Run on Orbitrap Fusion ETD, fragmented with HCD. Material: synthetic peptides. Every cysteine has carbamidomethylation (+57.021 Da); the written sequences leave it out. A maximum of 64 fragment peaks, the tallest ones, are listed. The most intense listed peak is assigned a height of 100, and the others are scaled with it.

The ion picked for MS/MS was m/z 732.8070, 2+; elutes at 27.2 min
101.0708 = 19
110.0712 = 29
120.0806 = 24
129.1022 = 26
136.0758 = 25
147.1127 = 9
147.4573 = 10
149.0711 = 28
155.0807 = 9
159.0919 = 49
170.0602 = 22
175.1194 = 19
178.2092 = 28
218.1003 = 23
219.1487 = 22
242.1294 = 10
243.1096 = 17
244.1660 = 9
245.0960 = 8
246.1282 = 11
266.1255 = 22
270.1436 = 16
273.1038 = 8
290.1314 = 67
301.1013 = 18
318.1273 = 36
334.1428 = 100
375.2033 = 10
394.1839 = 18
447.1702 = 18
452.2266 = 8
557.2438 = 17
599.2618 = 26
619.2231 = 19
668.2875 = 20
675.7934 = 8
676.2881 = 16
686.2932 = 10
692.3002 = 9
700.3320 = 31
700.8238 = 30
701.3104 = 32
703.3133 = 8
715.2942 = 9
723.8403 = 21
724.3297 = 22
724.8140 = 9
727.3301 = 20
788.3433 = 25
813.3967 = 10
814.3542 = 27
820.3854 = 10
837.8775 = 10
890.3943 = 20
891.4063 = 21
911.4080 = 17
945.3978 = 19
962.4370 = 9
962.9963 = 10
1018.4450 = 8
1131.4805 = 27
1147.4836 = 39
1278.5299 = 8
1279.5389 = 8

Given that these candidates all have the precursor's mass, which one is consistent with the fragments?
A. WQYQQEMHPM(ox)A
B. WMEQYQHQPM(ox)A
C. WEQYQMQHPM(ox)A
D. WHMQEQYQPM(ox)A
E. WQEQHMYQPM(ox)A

Best fit: B
Looking at matched b and y ions, we get 3 for A, 10 for B, 4 for C, 3 for D and 4 for E.

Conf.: confident, 99%
Interpreted peaks: 101.0708 is immonium Q | 110.0712 is immonium H | 136.0758 is immonium Y | 159.0919 is immonium W | 270.1436 is y3-CH4SO | 290.1314 is a2 | 318.1273 is b2 | 334.1428 is y3 | 394.1839 is int. QHQ | 447.1702 is b3 | 557.2438 is b8-H2O++ | 599.2618 is y5 | 727.3301 is y6 | 890.3943 is y7 | 891.4063 is y7 13C | 1018.4450 is y8 | 1131.4805 is b8 | 1147.4836 is y9 | 1278.5299 is y10 | 1279.5389 is y10 13C